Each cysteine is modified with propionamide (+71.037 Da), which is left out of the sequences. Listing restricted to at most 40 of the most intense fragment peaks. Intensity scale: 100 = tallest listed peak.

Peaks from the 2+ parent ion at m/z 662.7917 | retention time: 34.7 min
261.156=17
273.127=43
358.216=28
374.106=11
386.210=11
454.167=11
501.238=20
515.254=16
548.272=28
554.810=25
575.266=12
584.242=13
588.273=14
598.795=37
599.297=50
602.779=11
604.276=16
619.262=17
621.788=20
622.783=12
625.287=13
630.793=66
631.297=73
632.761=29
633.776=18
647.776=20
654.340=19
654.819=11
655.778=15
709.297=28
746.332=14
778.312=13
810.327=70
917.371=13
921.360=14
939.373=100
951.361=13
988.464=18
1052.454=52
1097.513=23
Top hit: (+27.99)-LMIEM(+15.99)DGTENK
Chance of being right: 0.85
Close rivals: nothing close
Modified residues: formylation on the N-terminus and oxidation on M5; Formula: C53H89N13O22S2; Explained intensity: 54%; Backbone bonds with an ion: 5 of 10; Stretches of unproven order: L1-M2, M5-D6, G7-E9, N10-K11
Fragment annotation:
261.156=17 y2+
273.127=43 b2+
358.216=28 a3+
374.106=11 n/a
386.210=11 b3+
454.167=11 n/a
501.238=20 n/a
515.254=16 b4+
548.272=28 y5+
554.810=25 n/a
575.266=12 n/a
584.242=13 n/a
588.273=14 n/a
598.795=37 n/a
599.297=50 n/a
602.779=11 n/a
604.276=16 n/a
619.262=17 n/a
621.788=20 n/a
622.783=12 n/a
625.287=13 n/a
630.793=66 parent-CH4SO++
631.297=73 parent-CH4SO++ iso1
632.761=29 n/a
633.776=18 n/a
647.776=20 n/a
654.340=19 n/a
654.819=11 n/a
655.778=15 n/a
709.297=28 n/a
746.332=14 y7-CH4SO+
778.312=13 n/a
810.327=70 y7+
917.371=13 b8-H2O+
921.360=14 y8-H2O+
939.373=100 y8+
951.361=13 n/a
988.464=18 y9-CH4SO+
1052.454=52 y9+
1097.513=23 n/a

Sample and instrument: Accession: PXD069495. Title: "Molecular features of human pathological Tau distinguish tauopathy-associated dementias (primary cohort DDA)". In terms of species, the sample is from Homo sapiens. Experimental condition: material: cerebral cortex; clinical group: chronic traumatic encephalopathy; extract: sarkosyl-insoluble fraction. Enzyme: trypsin. The mass spectrometer was timsTOF Pro.